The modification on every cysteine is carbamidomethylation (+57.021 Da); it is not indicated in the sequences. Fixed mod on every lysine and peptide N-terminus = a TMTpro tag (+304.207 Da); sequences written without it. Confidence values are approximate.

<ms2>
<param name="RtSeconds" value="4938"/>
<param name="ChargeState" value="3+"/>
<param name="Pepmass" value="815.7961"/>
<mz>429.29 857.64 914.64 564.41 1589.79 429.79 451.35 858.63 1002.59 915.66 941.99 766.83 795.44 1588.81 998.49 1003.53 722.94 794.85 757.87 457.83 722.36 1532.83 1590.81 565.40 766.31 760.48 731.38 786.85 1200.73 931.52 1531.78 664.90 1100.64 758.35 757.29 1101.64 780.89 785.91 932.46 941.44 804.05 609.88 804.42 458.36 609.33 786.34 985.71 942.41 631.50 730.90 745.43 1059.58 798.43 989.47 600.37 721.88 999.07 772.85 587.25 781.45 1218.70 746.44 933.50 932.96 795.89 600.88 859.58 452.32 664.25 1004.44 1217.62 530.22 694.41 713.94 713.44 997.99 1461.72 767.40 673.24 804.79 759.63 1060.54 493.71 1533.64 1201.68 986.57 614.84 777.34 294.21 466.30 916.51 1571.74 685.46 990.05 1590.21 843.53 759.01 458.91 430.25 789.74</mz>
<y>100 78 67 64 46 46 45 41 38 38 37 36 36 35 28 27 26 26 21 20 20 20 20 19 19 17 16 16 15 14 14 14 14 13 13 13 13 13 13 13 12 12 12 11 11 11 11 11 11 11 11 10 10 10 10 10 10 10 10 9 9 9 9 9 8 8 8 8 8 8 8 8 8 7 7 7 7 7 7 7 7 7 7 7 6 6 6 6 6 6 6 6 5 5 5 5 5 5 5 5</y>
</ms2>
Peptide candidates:
  AALANWAGGTQDAGPPVLK | 99%
PTMs: only the fixed ones; Formula: C98[13C]14H179N25[15N]4O31; Monoisotopic mass: 2444.3673 Da; Intensity explained: 52%; Cleavages seen: 13 of 18; Source protein: Transcriptional regulator, PadR family (KY5_0933, A0A291Q2H7); Precursor neutral mass: 2444.366 Da
Annotated peaks: 451.35 is y1+; 564.41 is y2+; 760.48 is y4+; 857.64 is y5+; 914.64 is y6+; 457.83 is y6++; 985.71 is y7+; 1100.64 is y8+; 614.84 is y9++; 631.50 is b4+; 745.43 is b5+; 931.52 is b6+; 466.30 is b6++; 1002.59 is b7+; 1059.58 is b8+; 1217.62 is b10+; 609.33 is b10++; 731.38 is b12++; 1531.78 is b13+; 766.83 is b13++; 1588.81 is b14+; 794.85 is b14++; 843.53 is b15++; 941.44 is b17++; 997.99 is b18++; 713.44 is y12-H2O++; 600.37 is b10-H2O++; 785.91 is b14-H2O++; 429.29 is b2-H2O+ or y5++; 452.32 is y1+ isotope; 565.40 is y2+ isotope; 858.63 is y5+ isotope; 915.66 is y6+ isotope; 986.57 is y7+ isotope; 1003.53 is b7+ isotope; 1060.54 is b8+ isotope

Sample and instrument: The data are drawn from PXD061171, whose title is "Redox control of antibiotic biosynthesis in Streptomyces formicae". Sample organism: Streptomyces formicae. Conditions of this sample: material: whole-cell biomass; medium: SFM agar; time: 5 days growth. The digest was prepared with trypsin. Setup: Orbitrap Eclipse, CID. Fragment tolerance: 0.5 m/z.